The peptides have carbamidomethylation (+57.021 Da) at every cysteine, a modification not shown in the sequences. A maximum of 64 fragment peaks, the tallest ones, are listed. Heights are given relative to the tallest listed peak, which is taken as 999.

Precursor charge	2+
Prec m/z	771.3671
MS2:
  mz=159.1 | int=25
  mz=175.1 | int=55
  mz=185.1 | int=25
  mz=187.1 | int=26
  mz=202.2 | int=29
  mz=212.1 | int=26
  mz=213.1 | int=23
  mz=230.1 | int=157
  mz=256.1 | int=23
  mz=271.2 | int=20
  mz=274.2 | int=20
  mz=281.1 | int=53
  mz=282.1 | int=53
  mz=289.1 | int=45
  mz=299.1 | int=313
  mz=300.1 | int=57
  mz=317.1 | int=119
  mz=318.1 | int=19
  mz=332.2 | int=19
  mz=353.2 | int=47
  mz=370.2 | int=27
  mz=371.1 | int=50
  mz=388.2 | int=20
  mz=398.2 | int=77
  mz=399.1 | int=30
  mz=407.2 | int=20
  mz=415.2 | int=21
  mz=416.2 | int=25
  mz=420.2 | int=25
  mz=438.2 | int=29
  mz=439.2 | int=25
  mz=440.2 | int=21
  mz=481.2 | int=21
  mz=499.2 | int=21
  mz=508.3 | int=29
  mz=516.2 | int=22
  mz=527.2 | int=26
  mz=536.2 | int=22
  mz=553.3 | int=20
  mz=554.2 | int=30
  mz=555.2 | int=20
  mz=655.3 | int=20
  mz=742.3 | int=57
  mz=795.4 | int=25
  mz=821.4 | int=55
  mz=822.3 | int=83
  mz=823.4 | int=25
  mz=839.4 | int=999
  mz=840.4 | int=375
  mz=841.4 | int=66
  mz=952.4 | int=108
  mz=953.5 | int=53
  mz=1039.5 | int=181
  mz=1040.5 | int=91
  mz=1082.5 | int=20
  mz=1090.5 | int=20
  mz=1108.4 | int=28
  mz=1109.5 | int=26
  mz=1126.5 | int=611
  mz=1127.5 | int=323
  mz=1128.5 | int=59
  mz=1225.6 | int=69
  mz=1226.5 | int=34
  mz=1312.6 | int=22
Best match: DNSVSSLPSFTTMR
Match confidence: 99%
Other contenders: none found
PTMs: none; Elemental formula: C64H104N18O24S; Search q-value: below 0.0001; Source protein: Photosystem II lipoprotein Psb27 (psb27, Q114S4); Species: Trichodesmium erythraeum; Measured neutral mass: 1540.720 Da; Residues the ladder does not order: D1-N2, T12-M13
Peak assignments:
175.1 y1
407.2 y3
508.3 y4
655.3 y5
742.3 y6
839.4 y7
420.2 y7++
952.4 y8
1039.5 y9
1126.5 y10
1225.6 y11
1312.6 y12
230.1 b2
317.1 b3
416.2 b4
821.4 y7-H2O
822.3 y7-NH3
212.1 b2-H2O
299.1 b3-H2O
398.2 b4-H2O
202.2 a2
388.2 a4
823.4 y7-NH3 isotope
840.4 y7 isotope
953.5 y8 isotope
1040.5 y9 isotope
1127.5 y10 isotope
1226.5 y11 isotope

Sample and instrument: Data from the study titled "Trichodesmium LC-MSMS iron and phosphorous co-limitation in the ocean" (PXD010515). The sample originates from Trichodesmium erythraeum IMS101. Conditions of this sample: strain: IMS101. enzyme=trypsin. Acquisition instrument: Orbitrap Fusion. Fragment m/z values are accurate only to about 0.5.